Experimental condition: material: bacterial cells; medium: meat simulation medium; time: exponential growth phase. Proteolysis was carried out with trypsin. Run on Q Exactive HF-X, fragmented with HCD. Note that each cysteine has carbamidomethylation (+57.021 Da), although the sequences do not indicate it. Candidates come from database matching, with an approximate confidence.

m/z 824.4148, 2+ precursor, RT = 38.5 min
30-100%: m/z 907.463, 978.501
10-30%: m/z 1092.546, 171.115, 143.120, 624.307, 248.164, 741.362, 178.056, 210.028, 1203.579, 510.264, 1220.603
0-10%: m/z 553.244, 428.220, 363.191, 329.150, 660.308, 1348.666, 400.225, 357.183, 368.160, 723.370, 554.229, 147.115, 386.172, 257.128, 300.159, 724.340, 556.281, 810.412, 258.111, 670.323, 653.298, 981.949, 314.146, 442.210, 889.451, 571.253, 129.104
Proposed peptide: AVEGAQNAPSVNFDTK
Probability: 99%
Could also be: n/a
Mods: none; Monoisotopic mass: 1646.7900 Da; Precursor error: +15.2 ppm; Explained intensity: 84%; Bond coverage: 14 of 15; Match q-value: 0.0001
Ion assignments:
| m/z | ion |
|---|---|
| 907.46 | y8 |
| 978.50 | y9 |
| 1092.55 | y10 |
| 171.12 | b2 |
| 143.12 | a2 |
| 624.31 | y5 |
| 248.16 | y2 |
| 741.36 | b8 |
| 1203.58 | y11-NH3 |
| 510.26 | y4 |
| 1220.60 | y11 |
| 428.22 | b5 |
| 363.19 | y3 |
| 660.31 | internal PSVNFD |
| 1348.67 | y13 |
| 400.23 | a5 |
| 357.18 | b4 |
| 723.37 | y6 |
| 147.12 | y1 |
| 386.17 | internal EGAQ |
| 257.13 | internal GAQ |
| 300.16 | b3 |
| 724.34 | b8-NH3 |
| 556.28 | b6 |
| 810.41 | y7 |
| 258.11 | internal EGA |
| 670.32 | b7 |
| 653.30 | b7-NH3 |
| 889.45 | y8-H2O |
| 129.10 | y1-H2O |